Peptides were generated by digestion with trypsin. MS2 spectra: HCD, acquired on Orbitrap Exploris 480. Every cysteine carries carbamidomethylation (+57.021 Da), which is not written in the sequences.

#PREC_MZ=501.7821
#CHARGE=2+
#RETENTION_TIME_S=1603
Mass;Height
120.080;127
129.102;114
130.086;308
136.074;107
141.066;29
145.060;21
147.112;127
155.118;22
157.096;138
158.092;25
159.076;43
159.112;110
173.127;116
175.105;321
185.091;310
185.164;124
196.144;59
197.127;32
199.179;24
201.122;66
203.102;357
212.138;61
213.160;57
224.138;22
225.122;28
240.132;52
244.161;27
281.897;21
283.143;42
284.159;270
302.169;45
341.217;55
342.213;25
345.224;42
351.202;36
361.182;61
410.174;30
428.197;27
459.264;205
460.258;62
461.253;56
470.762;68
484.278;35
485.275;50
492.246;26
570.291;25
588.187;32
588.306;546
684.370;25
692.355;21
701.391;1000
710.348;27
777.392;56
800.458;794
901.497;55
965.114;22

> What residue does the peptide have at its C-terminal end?
It is arginine (R).

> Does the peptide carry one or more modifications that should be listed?
No.

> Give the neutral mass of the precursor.
The m/z less the proton mass (1.00728), all multiplied by 2, is 1001.550 Da.

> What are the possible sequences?
TTVLENGLR (secure, 99%)

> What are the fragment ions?
- y1-NH3+, 158.09
- int. TV-CO, 173.13
- a2+, 175.11
- b2-H2O+, 185.09
- int. VL-CO, 185.16
- int. TV, 201.12
- b2+, 203.10
- int. VL, 213.16
- b3-H2O+, 284.16
- b3+, 302.17
- y3+, 345.22
- y6++, 351.20
- y4+, 459.26
- y5-H2O+, 570.29
- y5+, 588.31
- y6-NH3+, 684.37
- y6+, 701.39
- y7+, 800.46
- y8+, 901.50

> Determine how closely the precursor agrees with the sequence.
From the calculated m/z, 501.7826, an error of -0.9 ppm follows.